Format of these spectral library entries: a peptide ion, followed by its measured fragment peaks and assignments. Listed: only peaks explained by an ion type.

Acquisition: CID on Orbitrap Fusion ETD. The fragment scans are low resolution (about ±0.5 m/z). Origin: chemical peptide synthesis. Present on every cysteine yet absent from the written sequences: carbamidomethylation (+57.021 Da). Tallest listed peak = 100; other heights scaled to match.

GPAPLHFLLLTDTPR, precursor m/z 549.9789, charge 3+
351.6	9	y6 2+ or b7-H2O 2+
373.2	12	y3
417.2	11	b8 2+
473.9	53	b9 2+
488.2	31	y4
489.1	9	y4 isotope
521.5	31	b10-H2O 2+
530.4	100	b10 2+
544.0	56	prec-H2O 3+
580.9	28	b11 2+
589.3	57	y5
590.2	10	y5 isotope
638.3	11	b12 2+
684.3	8	y6-H2O
702.5	41	y6
703.5	20	y6 isotope
711.8	16	y12 2+
738.5	9	y13-H2O 2+
747.6	10	y13 2+
833.5	9	b8
946.5	15	b9
1059.6	7	b10
Estimated probability: 99%

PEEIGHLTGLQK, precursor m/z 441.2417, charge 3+
147.0	7	y1
199.1	10	a2
227.1	13	b2
332.1	38	b6 2+
356.1	10	b3
388.5	15	b7 2+
398.9	11	y7 2+
427.4	28	y8 2+
435.3	100	prec-H2O 3+
467.8	7	b9 2+
483.9	13	y9 2+
524.2	7	b10 2+
526.2	12	b5
546.3	42	y5
548.4	50	y10 2+
588.4	15	b11 2+
612.7	36	y11 2+
659.4	28	y6
660.4	7	y6 isotope
663.3	19	b6
664.2	6	b6 isotope
Estimated probability: 99%

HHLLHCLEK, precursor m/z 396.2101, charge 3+
147.0	24	y1
251.1	15	b4 2+
275.0	40	b2 or y4 2+
319.6	25	b5 2+
343.7	75	y5 2+
370.2	26	b3-H2O
456.4	62	b7 2+
501.3	69	b4
502.3	20	b4 isotope
520.7	100	b8 2+
525.3	95	y8 2+
549.2	62	y4
550.2	19	y4 isotope
686.3	26	y5
Estimated probability: 99%

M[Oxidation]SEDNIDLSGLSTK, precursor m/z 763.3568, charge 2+
335.1	10	y3
505.2	12	y5
592.3	19	y6
688.3	9	b6-H2O or y7-NH3
689.3	11	b6-NH3
705.4	12	y7
706.3	18	b6
754.7	100	prec-H2O 2+
820.4	35	y8
933.4	6	y9
934.3	11	b8
935.4	5	b8 isotope
1047.4	7	y10
1162.5	9	y11
1191.6	8	b11
1192.4	5	b11 isotope
Estimated probability: 99%

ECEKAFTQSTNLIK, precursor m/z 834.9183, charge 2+
487.3	1	y4
529.2	2	b4-H2O
588.3	2	y5
600.2	8	b5-H2O
618.2	4	b5
625.8	3	y11 2+
675.4	6	y6
676.3	1	y6 isotope
690.5	3	y12 2+
705.4	6	b12 2+
737.4	2	a6
747.2	5	b6-H2O
748.1	2	b6-H2O isotope
765.3	4	b6
770.4	8	y13 2+
786.4	3	y7-NH3
803.4	6	y7
804.5	2	y7 isotope
826.0	100	prec-H2O 2+
904.5	15	y8
905.4	4	y8 isotope
976.4	2	b8-H2O
994.4	2	b8
1051.5	21	y9
1052.5	6	y9 isotope
1122.6	21	y10
1123.6	6	y10 isotope
1250.6	4	y11
1251.6	2	y11 isotope
1409.6	2	b12
Estimated probability: 99%